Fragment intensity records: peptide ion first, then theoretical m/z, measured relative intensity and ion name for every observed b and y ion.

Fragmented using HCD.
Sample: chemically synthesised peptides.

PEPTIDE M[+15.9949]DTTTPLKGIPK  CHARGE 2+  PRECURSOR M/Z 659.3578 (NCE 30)
147.1128 ... 20 y1+
244.1656 ... 100 y2+
263.0696 ... 39 b2+
364.1173 ... 13 b3+
414.2711 ... 9 y4+
427.2789 ... 2 y8++
477.8028 ... 2 y9++
481.2366 ... 2 b9++
528.3266 ... 16 y10++
542.3661 ... 3 y5+
752.5029 ... 40 y7+
853.5505 ... 16 y8+
954.5983 ... 24 y9+
961.4659 ... 11 b9+
1055.6459 ... 15 y10+
1074.5499 ... 41 b10+
1170.6729 ... 4 y11+

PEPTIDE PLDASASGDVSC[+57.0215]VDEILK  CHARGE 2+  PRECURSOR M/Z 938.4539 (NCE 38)
147.1128 ... 14 y1+
211.1441 ... 23 b2+
260.1969 ... 19 y2+
326.1711 ... 100 b3+
373.2809 ... 8 y3+
397.2082 ... 23 b4+
484.2402 ... 8 b5+
502.3235 ... 14 y4+
555.2773 ... 4 b6+
589.2921 ... 1 y10++
617.3505 ... 15 y5+
642.3093 ... 3 b7+
716.4189 ... 4 y6+
814.3577 ... 10 b9+
876.4495 ... 5 y7+
913.4261 ... 3 b10+
963.4816 ... 12 y8+
1062.5499 ... 6 y9+
1160.4888 ... 1 b12+
1177.5769 ... 2 y10+
1234.5984 ... 7 y11+
1321.6304 ... 9 y12+
1392.6675 ... 5 y13+
1479.6996 ... 4 y14+
1550.7367 ... 2 y15+
1665.7635 ... 2 y16+

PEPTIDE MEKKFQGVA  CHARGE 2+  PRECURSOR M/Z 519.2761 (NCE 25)
189.1234 ... 4 y2+
246.1448 ... 7 y3+
261.0904 ... 45 b2+
389.1853 ... 4 b3+
389.2345 ... 22 y7++
396.7073 ... 5 b6++
425.2180 ... 9 b7++
453.7558 ... 15 y8++
474.7522 ... 100 b8++
517.2803 ... 4 b4+
649.3668 ... 17 y6+
664.3487 ... 7 b5+
777.4617 ... 53 y7+
792.4073 ... 15 b6+
849.4287 ... 13 b7+
906.5043 ... 24 y8+

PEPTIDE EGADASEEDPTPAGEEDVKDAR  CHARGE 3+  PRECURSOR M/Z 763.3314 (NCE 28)
175.1190 ... 3 y1+
181.0951 ... 1 y3++
187.0713 ... 13 b2+
246.1561 ... 44 y2+
258.1085 ... 9 b3+
294.6768 ... 2 y5++
361.1830 ... 6 y3+
373.1354 ... 12 b4+
416.7116 ... 2 y7++
444.1725 ... 11 b5+
481.2329 ... 1 y8++
489.2780 ... 5 y4+
509.7436 ... 7 y9++
531.2045 ... 3 b6+
545.2622 ... 4 y10++
588.3464 ... 7 y5+
593.7886 ... 100 y11++
644.3124 ... 9 y12++
660.2471 ... 4 b7+
692.8388 ... 100 y13++
703.3734 ... 4 y6+
750.3522 ... 38 y14++
789.2897 ... 4 b8+
814.8735 ... 29 y15++
832.4159 ... 6 y7+
879.3948 ... 33 y16++
904.3167 ... 9 b9+
922.9109 ... 68 y17++
958.4294 ... 22 y18++
961.4585 ... 3 y8+
1015.9429 ... 15 y19++
1018.4800 ... 12 y9+
1021.9191 ... 2 b20++
1051.4614 ... 3 y20++
1089.5171 ... 5 y10+
1102.4171 ... 4 b11+
1186.5698 ... 36 y11+
1287.6176 ... 2 y12+
1384.6703 ... 8 y13+

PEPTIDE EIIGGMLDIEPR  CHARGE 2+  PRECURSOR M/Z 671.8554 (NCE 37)
175.1190 ... 9 y1+
243.1339 ... 37 b2+
272.1717 ... 78 y2+
356.2180 ... 1 b3+
401.2143 ... 7 y3+
413.2395 ... 1 b4+
470.2609 ... 1 b5+
514.2984 ... 48 y4+
601.3014 ... 1 b6+
629.3253 ... 26 y5+
742.4094 ... 28 y6+
873.4499 ... 10 y7+
930.4713 ... 24 y8+
987.4928 ... 100 y9+
1100.5769 ... 43 y10+